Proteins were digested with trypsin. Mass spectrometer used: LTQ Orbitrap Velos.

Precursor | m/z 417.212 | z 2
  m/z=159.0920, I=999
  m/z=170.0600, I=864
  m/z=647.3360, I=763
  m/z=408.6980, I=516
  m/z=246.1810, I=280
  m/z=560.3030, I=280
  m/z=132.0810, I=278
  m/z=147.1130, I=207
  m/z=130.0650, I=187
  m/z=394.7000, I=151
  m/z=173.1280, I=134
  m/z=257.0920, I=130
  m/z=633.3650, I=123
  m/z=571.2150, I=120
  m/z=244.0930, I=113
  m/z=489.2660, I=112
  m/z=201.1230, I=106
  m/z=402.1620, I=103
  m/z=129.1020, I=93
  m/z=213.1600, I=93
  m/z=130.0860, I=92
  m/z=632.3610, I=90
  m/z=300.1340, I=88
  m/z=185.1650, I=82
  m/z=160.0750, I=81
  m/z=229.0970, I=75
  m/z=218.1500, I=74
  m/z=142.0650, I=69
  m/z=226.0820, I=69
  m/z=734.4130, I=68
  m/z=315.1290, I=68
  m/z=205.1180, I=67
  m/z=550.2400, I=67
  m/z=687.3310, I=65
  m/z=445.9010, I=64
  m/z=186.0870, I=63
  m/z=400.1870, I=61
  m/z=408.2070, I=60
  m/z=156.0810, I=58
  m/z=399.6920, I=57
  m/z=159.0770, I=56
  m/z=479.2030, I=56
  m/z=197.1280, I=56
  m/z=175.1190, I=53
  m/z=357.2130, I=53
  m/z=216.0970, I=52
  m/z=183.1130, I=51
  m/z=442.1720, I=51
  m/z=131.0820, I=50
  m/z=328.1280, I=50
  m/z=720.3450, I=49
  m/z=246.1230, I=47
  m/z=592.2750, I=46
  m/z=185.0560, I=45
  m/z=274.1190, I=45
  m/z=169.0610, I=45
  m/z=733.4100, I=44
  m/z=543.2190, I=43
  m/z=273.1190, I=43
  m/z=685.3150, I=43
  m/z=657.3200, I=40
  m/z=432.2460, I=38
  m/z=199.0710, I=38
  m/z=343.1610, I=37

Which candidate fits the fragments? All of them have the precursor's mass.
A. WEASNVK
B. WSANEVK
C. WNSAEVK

(B)
Looking at matched b and y ions, we get 3 for A, 6 for B and 3 for C.

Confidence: 0.95
Annotated peaks: [(129.10, "y1-H2O"), (130.09, "y1-NH3"), (131.08, "internal SA-CO"), (147.11, "y1"), (159.08, "internal SA"), (159.09, "imm. W"), (186.09, "internal AN"), (216.10, "internal NE-CO"), (226.08, "internal NE-H2O"), (244.09, "internal NE"), (246.12, "a2"), (246.18, "y2"), (273.12, "internal SAN"), (274.12, "b2"), (315.13, "internal ANE"), (343.16, "internal NEV"), (357.21, "y3-H2O"), (402.16, "internal SANE"), (408.21, "precursor-H2O++"), (408.70, "precursor-NH3++"), (442.17, "b4-NH3"), (489.27, "y4"), (560.30, "y5"), (571.22, "b5-NH3"), (647.34, "y6")]